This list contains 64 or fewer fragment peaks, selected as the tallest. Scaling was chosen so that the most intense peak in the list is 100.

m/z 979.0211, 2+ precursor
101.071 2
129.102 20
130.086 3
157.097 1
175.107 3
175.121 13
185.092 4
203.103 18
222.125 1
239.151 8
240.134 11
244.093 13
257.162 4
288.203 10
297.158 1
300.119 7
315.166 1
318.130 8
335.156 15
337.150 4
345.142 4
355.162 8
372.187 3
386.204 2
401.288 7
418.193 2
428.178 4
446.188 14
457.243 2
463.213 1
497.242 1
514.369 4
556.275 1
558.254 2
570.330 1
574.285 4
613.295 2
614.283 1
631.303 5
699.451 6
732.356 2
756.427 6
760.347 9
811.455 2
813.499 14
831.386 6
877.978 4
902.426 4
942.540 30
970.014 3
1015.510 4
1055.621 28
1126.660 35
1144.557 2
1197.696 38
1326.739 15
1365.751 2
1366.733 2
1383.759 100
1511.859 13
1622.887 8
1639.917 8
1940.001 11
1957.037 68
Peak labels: y1 = 175.121, y2 = 288.203, y3 = 401.288, y4 = 514.369, y6 = 699.451, y7 = 813.499, y8 = 942.540, y9 = 1055.621, y10 = 1126.660, y11 = 1197.696, y12 = 1326.739, y13 = 1383.759, y14 = 1511.859, y14²⁺ = 756.427, y15 = 1639.917, y16²⁺ = 877.978, b2 = 203.103, b3 = 318.130, b4 = 446.188, b5 = 574.285, b6 = 631.303, b7 = 760.347, b8 = 831.386, b9 = 902.426, b10 = 1015.510, b11 = 1144.557, y13-H2O = 1365.751, y13-NH3 = 1366.733, y15-NH3 = 1622.887, y15-H2O²⁺ = 811.455, b2-H2O = 185.092, b3-H2O = 300.119, b4-H2O = 428.178, b5-H2O = 556.275, b6-H2O = 613.295, b6-NH3 = 614.283, a2 = 175.107, a4 = 418.193, a7 = 732.356, parent-H2O²⁺ = 970.014, parent = 1957.037, int DQ = 244.093, int QK = 257.162, int KGE-H2O = 297.158, int KGE = 315.166, int TDQ = 345.142, int DQK = 372.187, int KGEA = 386.204, imm(Q) = 101.071
ID: TTDQKGEAAIENGQLILR (99%)
Explained intensity: 86% | Backbone bonds with an ion: 15 of 17 | Source protein: Putative dipeptidase YtjP (ytjP, O34944) | Protein positions: 244-261 | Species: Bacillus subtilis | Residues whose order the peaks leave open: G13-Q14

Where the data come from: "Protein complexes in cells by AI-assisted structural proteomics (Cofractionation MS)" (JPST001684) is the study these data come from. Material from Bacillus subtilis subsp. subtilis str. 168 was analysed. Sample details: strain: 168. The peptides come from proteins digested with trypsin. The mass spectrometer used for acquisition was Q Exactive.